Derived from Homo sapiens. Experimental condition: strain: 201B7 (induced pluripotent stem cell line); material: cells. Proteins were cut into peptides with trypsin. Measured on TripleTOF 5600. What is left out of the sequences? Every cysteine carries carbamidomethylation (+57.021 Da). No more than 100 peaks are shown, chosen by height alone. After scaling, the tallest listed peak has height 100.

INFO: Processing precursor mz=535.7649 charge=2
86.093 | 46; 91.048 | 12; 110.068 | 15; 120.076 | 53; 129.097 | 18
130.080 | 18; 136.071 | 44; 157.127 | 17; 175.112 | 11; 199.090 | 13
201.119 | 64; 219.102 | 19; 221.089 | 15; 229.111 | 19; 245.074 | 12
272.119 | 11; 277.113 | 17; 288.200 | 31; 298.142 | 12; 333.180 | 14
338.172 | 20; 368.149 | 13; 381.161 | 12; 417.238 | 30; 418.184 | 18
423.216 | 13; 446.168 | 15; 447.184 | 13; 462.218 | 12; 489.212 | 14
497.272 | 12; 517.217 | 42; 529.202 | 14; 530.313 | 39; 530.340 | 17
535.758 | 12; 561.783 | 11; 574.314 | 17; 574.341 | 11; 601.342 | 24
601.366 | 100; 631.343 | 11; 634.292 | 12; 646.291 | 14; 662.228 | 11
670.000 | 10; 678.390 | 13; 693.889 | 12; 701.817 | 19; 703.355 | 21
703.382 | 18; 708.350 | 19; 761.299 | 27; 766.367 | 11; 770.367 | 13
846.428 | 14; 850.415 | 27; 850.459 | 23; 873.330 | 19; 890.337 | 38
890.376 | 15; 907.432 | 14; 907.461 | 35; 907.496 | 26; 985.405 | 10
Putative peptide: YGFEGALWK, probability 90%
Precursor mass error: -7.5 ppm
Species: Homo sapiens
Fragment matches: 574.341 y5, 703.382 y6, 850.459 y7, 907.461 y8, 221.089 b2